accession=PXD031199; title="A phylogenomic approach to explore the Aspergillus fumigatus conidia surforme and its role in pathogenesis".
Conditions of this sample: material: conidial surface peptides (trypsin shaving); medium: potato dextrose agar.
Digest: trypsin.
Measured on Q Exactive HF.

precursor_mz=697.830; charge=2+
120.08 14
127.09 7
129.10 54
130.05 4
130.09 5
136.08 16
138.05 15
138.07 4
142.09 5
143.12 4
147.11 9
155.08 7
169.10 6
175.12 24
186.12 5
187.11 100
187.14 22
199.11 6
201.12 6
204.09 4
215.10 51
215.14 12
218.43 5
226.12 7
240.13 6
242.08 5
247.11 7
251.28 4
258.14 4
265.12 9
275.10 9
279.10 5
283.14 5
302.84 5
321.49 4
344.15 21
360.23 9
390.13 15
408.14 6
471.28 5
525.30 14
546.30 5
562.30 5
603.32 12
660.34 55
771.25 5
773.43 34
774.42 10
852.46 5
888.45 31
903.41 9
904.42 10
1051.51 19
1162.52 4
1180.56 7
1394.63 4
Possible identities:
1. DVEYDLGGGEGKR | firm
Elemental formula: C58H91N17O23
Calculated mass: 1393.6474 Da
Matched intensity: 57%
Bond coverage: 9 of 12
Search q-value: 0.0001
Precursor neutral mass: 1393.645 Da
Residues whose order the peaks leave open: D1-V2, G9-E10, G11-K12
Labelled peaks:
y1 175.12
y3 360.23
y5 546.30
y6 603.32
y7 660.34
y8 773.43
y9 888.45
y10 1051.51
y11 1180.56
b2 215.10
b3 344.15
y4-H2O 471.28
a2 187.11
int GK 186.12
int YD 279.10
int EYD-H2O 390.13
int EYD 408.14
imm Y 136.08